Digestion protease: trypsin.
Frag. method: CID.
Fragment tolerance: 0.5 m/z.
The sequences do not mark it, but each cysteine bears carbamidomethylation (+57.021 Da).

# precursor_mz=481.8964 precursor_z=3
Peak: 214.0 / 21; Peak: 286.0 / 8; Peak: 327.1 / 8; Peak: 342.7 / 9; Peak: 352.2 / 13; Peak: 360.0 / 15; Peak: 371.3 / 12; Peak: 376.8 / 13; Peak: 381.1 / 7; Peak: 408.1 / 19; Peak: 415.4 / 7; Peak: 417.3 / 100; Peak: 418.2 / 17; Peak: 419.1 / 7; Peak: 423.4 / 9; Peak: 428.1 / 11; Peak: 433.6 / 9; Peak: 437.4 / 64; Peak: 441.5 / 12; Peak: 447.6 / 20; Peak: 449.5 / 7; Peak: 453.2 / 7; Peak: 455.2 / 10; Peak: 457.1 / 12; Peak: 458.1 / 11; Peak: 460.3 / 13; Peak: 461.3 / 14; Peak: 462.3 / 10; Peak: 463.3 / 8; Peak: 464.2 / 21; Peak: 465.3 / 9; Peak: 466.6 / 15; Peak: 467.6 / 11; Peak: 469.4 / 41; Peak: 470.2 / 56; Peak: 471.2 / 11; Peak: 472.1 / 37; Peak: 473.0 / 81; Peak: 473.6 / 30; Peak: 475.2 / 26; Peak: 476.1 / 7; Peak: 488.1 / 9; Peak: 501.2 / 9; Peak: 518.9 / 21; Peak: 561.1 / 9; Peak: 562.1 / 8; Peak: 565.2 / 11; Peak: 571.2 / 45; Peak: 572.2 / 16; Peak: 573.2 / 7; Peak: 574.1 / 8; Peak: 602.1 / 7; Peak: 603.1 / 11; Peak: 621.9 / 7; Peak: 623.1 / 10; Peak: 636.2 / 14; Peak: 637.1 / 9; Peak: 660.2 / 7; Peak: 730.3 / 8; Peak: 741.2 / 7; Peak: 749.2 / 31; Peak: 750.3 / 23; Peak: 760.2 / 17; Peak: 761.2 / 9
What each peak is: 408.1 y3 +TCK; 571.2 y4 +Y; 741.2 y6 +GL; 371.3 y6^2; 464.2 y8^2 +DA; 565.2 y10^2 +MA; 352.2 b7^2; 760.2 b8 +G; 437.4 b9^2 +L; 518.9 b10^2 +Y; 428.1 b4-18 or b9-18^2; 572.2 y4 M+1; 761.2 b8 M+1
Peptide call: RASMADAGLYTCK
ID confidence: 95%
Modified residues: only the fixed ones
Elemental formula: C59H98N18O20S2
Theoretical neutral mass: 1442.6646 Da
Error: +1.9 ppm
Share of listed intensity explained: 24%
Cleavages seen: 6 of 12
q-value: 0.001
Stretches of unproven order: R1-S3, M4-A5, D6-A7, T11-K13